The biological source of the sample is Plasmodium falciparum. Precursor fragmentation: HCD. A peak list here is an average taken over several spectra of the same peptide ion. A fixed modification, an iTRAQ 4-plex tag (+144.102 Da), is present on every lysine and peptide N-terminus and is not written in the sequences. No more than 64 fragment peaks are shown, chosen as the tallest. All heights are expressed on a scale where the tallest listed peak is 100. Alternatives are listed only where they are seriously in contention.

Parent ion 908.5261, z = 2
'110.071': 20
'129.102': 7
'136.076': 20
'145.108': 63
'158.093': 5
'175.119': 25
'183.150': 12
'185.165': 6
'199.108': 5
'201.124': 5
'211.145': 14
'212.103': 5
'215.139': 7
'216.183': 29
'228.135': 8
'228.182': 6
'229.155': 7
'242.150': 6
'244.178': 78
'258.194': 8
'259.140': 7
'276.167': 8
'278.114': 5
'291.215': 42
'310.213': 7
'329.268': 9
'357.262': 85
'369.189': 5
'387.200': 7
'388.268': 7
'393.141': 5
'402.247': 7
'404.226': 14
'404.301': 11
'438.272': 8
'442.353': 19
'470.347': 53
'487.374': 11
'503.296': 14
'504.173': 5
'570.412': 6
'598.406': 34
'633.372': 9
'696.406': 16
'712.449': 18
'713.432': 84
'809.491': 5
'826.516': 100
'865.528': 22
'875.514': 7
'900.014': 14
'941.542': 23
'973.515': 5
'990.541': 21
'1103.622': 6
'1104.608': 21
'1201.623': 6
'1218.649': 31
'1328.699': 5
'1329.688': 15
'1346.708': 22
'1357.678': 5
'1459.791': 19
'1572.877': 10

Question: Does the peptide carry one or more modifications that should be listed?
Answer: Nope.

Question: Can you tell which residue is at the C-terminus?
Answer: Arginine, symbol R.

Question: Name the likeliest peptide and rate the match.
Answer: VILQNYDIPIVQTR
P(correct): 0.99

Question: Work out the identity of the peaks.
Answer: 136.076 [Imm-Y], 145.108 [intact tag], 158.093 [y1-NH3], 175.119 [y1], 183.150 [internal-IP-CO], 211.145 [internal-IP], 216.183 [a1], 228.135 [internal-VQ], 242.150 [internal-LQ], 244.178 [b1], 259.140 [y2-NH3], 276.167 [y2], 278.114 [internal-NY], 310.213 [internal-PIV], 329.268 [a2], 357.262 [b2], 387.200 [y3-NH3], 393.141 [internal-NYD], 404.226 [y3], 438.272 [internal-PIVQ], 442.353 [a3], 470.347 [b3], 503.296 [y4], 570.412 [a4], 598.406 [b4], 696.406 [y6-NH3], 712.449 [b5], 713.432 [y6], 809.491 [y7-NH3], 826.516 [y7], 875.514 [b6], 900.014 [p-NH3^2+], 941.542 [y8], 973.515 [b7-NH3], 990.541 [b7], 1103.622 [b8], 1104.608 [y9], 1201.623 [y10-NH3], 1218.649 [y10], 1328.699 [y11-H2O], 1329.688 [y11-NH3], 1346.708 [y11], 1459.791 [y12], 1572.877 [y13]

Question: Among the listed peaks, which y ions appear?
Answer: y1, y2, y3, y4, y6, y7, y8, y9, y10, y11, y12 and y13.

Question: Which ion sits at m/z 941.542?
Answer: That's y8 at m/z 941.542, in other words the last 8 residues (DIPIVQTR), charge 1+.

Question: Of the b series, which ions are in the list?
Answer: b1, b2, b3, b4, b5, b6, b7 and b8.